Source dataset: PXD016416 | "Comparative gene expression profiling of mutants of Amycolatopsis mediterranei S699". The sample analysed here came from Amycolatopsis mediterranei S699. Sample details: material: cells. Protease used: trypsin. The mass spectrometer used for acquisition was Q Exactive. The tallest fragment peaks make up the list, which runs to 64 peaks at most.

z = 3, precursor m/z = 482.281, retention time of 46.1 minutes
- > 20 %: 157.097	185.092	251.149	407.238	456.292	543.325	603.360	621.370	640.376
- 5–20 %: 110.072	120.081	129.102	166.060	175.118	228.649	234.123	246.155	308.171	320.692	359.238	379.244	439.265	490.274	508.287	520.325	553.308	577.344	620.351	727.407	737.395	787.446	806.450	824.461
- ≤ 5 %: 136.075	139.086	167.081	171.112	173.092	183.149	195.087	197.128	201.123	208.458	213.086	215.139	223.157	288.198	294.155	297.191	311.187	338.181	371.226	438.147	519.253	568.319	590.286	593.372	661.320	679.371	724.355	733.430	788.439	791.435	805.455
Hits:
1. LHGVITPSPSPLAR (confidence 0.99)
Elemental formula: C65H109N19O18
Monoisotopic mass: 1443.8198 Da
Explained intensity: 79%
Bonds covered: 12 of 13
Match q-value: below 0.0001
Observed mass: 1443.821 Da
Order not shown by the fragments: L1-H2
Fragment assignments: 110.072 [Imm-H], 129.102 [int GV-CO], 157.097 [int GV], 167.081 [int PS-H2O], 175.118 [y1], 185.092 [int PS], 195.087 [int HG], 197.128 [int IT-H2O], 215.139 [int IT], 223.157 [a2], 228.649 [y4^2], 246.155 [y2], 251.149 [b2], 294.155 [int HGV], 308.171 [b3], 311.187 [b6^2], 320.692 [y6^2], 359.238 [y3], 371.226 [int GVIT], 379.244 [a4], 407.238 [b4], 439.265 [y4-NH3], 456.292 [y4], 520.325 [b5], 543.325 [y5], 593.372 [a6], 603.360 [b6-H2O], 621.370 [b6], 640.376 [y6], 727.407 [y7], 787.446 [b8-H2O], 805.455 [b8], 806.450 [y8-H2O], 824.461 [y8]